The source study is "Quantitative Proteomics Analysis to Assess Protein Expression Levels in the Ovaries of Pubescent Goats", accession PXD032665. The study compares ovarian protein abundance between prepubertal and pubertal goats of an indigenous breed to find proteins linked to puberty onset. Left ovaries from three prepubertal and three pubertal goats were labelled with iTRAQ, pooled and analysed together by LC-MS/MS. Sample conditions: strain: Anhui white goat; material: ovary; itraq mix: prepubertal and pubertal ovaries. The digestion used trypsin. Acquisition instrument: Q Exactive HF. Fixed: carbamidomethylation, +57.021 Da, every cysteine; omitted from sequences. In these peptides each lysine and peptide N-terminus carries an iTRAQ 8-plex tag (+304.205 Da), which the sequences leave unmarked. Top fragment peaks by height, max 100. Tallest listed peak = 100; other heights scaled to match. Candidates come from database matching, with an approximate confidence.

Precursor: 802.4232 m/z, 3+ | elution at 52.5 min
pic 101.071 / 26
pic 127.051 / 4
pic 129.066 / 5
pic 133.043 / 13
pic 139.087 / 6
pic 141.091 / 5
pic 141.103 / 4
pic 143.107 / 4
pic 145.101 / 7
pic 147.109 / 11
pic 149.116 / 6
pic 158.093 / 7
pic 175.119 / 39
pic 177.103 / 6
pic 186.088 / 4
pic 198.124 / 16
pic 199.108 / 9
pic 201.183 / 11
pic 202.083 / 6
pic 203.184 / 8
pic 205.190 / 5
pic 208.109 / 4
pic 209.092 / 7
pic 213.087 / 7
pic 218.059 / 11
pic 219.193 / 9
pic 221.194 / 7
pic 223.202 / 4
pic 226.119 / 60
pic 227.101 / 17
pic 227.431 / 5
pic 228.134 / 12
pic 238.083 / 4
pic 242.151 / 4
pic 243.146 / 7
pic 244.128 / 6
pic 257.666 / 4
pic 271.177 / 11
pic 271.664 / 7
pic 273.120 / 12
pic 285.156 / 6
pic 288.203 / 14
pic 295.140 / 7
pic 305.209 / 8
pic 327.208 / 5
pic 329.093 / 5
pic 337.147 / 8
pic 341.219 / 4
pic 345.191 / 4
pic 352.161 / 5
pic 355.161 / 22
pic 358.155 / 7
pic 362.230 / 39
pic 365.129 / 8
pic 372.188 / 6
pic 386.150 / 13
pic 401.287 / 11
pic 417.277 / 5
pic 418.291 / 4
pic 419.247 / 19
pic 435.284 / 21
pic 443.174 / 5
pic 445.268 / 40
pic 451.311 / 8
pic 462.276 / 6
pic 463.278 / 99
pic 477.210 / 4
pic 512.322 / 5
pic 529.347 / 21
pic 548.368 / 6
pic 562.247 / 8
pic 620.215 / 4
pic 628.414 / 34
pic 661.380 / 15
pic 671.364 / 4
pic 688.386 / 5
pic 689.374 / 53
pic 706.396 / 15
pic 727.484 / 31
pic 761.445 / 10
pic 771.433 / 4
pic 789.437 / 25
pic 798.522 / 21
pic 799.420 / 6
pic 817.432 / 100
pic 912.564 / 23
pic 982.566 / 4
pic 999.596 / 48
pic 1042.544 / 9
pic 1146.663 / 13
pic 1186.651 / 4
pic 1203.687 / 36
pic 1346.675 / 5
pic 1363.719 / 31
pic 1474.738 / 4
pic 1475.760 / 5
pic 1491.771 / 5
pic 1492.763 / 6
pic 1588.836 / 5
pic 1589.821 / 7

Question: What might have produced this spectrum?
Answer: GTPEQPQCGFSNAVVQILR
Confidence: 0.99
Alternatives: n/a

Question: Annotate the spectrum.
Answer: 101.07 [immonium Q], 133.04 [immonium C(cam)], 158.09 [y1-NH3], 175.12 [y1], 186.09 [NA internal], 198.12 [QP-CO internal], 199.11 [TP internal], 202.08 [SN internal], 209.09 [PE-H2O internal], 218.06 [CG internal], 226.12 [QP internal], 227.10 [PE internal], 228.13 [VQ internal], 242.15 [QI internal], 271.18 [y2-NH3], 273.12 [SNA internal], 285.16 [NAV internal], 288.20 [y2], 341.22 [VQI internal], 355.16 [PEQ internal], 362.23 [b1], 365.13 [CGF internal], 372.19 [SNAV internal], 386.15 [PQC internal], 401.29 [y3], 435.28 [a2], 443.17 [PQCG internal], 445.27 [b2-H2O], 463.28 [b2], 512.32 [y4-NH3], 529.35 [y4], 628.41 [y5], 661.38 [a4], 671.36 [b4-H2O], 689.37 [b4], 727.48 [y6], 789.44 [a5], 798.52 [y7], 799.42 [b5-H2O], 817.43 [b5], 912.56 [y8], 982.57 [y9-NH3], 999.60 [y9], 1042.54 [b7], 1146.66 [y10], 1186.65 [y11-NH3], 1203.69 [y11], 1363.72 [y12], 1474.74 [y13-NH3], 1491.77 [y13], 1492.76 [y13 13C], 1588.84 [y14]

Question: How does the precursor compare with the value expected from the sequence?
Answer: From the calculated m/z, 802.4231, an error of +0.1 ppm follows.

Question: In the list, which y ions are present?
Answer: y1, y2, y3, y4, y5, y6, y7, y8, y9, y10, y11, y12, y13 and y14.

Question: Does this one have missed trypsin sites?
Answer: No site was missed.